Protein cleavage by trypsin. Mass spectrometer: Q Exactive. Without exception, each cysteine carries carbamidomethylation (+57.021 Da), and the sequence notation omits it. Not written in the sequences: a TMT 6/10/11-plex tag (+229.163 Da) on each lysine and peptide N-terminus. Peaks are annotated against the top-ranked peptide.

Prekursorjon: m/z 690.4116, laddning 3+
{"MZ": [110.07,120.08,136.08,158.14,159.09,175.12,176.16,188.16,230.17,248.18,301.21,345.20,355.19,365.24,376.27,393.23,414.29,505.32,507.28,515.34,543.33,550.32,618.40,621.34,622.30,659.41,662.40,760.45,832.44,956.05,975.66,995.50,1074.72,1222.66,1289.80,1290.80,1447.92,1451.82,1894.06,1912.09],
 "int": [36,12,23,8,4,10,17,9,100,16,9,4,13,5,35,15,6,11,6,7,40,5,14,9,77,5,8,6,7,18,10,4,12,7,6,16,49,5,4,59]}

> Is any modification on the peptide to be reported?
None to report.

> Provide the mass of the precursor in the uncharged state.
2068.213 Da, where the mass equals 3 times (m/z − 1.00728).

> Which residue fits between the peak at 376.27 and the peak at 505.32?
The match is glutamate (E): gap 129.05, residue mass 129.04.

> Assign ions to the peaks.
376.27 y1
505.32 y2
618.40 y3
975.66 y4
1074.72 y5
1447.92 y8
393.23 b1
507.28 b2
622.30 b3
832.44 b5
995.50 b6
1451.82 b8
365.24 a1
136.08 imm(Y)
230.17 tag ion

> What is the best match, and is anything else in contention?
YNDPIYVKLEK 0.99

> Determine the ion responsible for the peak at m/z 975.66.
The ion y4 gives the peak at m/z 975.66; it corresponds to the last 4 residues (KLEK), charge 1+.

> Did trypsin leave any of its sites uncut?
1 skipped, after K8.